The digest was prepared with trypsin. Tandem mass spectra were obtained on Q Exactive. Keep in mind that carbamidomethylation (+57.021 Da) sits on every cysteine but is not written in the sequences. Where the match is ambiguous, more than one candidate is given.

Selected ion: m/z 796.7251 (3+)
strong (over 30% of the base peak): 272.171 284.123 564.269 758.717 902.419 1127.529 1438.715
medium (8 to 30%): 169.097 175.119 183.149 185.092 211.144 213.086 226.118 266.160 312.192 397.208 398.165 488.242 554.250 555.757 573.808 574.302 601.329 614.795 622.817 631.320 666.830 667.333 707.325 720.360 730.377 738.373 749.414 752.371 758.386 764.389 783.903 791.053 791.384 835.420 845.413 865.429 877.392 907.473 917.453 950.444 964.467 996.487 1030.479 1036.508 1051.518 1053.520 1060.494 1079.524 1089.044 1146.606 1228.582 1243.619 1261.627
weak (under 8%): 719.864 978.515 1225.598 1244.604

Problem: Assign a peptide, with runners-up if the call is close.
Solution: DPALCQHKPLTPQGDELSEPR - 0.99

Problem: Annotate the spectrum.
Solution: int PA (169.097), y1 (175.119), int PL-CO (183.149), a2 (185.092), int PL (211.144), b2 (213.086), int PQ (226.118), int HK (266.160), y2 (272.171), b3 (284.123), int PLT (312.192), b4 (397.208), int PQGD (398.165), y4 (488.242), int CQHK (554.250), y10-NH3^2 (555.757), y10^2 (564.269), y5 (601.329), y11^2 (614.795), b11^2 (631.320), int PALCQH (707.325), y13^2 (719.864), y6 (730.377), y20^3 (758.386), y20^3+i (758.717), y14^2 (783.903), prec-NH3^3 (791.053), prec-NH3^3+i (791.384), y8 (902.419), y16-H2O^2 (907.473), b8 (950.444), y17^2 (996.487), y9 (1030.479), y19-H2O^2 (1079.524), y10 (1127.529), y11 (1228.582), b11-H2O (1243.619), b11-NH3 (1244.604), b11 (1261.627), y13 (1438.715)